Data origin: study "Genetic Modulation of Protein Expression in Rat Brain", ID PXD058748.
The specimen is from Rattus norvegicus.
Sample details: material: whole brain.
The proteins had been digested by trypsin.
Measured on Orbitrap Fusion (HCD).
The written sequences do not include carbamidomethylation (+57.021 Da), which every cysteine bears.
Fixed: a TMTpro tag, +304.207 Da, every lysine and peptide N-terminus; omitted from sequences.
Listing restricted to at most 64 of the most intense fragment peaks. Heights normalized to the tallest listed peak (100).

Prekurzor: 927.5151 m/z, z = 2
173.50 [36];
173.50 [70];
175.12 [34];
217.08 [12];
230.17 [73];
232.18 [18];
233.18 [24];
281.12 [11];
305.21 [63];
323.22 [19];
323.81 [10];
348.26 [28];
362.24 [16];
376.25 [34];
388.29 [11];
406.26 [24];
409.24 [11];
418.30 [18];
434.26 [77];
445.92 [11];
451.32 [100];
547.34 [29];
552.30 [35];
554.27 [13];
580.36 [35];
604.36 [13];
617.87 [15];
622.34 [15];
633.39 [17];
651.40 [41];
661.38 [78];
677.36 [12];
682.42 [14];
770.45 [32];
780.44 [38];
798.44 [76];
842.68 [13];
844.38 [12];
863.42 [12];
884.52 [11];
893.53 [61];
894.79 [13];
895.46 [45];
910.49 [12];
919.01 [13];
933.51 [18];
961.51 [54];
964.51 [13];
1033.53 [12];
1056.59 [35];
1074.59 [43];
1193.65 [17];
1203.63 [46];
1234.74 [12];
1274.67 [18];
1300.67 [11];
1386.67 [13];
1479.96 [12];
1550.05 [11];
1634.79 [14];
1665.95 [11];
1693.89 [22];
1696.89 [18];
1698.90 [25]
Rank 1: ELNHYLEAEK
Match confidence: 0.99
Elemental formula: C71[13C]14H134N16[15N]4O25; Theoretical neutral mass: 1853.0180 Da; Precursor error: -1.3 ppm; Bond coverage: 9 of 9; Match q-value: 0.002; Protein match: Rab GTPase-binding effector protein 1 (Rabep1, O35550); Location: 219-228; Observed mass: 1853.016 Da; Order not shown by the fragments: none
Peak identities: cleaved tag 305.21; a1 406.26; b1 434.26; y1 451.32; b2 547.34; y2 580.36; a3 633.39; y3 651.40; b3 661.38; a4 770.45; y4 780.44; b4 798.44; y5 893.53; prec-NH3²⁺ 919.01; a5 933.51; b5 961.51; y6 1056.59; b6 1074.59; y7 1193.65; b7 1203.63; b8 1274.67